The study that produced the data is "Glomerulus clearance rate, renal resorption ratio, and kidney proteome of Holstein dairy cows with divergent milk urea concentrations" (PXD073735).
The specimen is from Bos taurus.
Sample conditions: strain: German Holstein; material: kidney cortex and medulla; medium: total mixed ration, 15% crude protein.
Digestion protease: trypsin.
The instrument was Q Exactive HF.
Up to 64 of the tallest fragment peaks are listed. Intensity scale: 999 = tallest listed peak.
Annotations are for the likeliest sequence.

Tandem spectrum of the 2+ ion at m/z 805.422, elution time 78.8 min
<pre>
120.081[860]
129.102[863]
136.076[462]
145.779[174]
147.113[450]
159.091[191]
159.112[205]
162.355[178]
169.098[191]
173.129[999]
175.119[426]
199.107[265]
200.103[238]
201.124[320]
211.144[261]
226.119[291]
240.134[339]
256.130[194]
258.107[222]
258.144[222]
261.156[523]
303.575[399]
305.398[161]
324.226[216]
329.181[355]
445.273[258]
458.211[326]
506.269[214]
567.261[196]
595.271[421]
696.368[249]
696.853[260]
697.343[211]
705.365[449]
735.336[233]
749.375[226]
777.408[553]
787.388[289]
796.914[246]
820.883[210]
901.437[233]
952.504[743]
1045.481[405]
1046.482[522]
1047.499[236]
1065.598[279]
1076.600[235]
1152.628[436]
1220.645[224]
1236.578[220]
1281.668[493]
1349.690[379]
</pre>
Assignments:
- y1, 147.113
- y2, 261.156
- y4, 445.273
- y9, 952.504
- y10, 1065.598
- y11, 1152.628
- y12, 1281.668
- y13++, 705.365
- b2, 201.124
- b3, 329.181
- b13, 1349.690
- y1-H2O, 129.102
- y13-H2O++, 696.368
- y13-NH3++, 696.853
- b7-H2O, 697.343
- a2, 173.129
- prec-NH3++, 796.914
- internal SIG-H2O, 240.134
- internal SIG, 258.144
Sequences that fit:
#1 SIQESIGSIVEALNK + a sodium ion in place of a proton (+21.982 Da) (site open) (90%)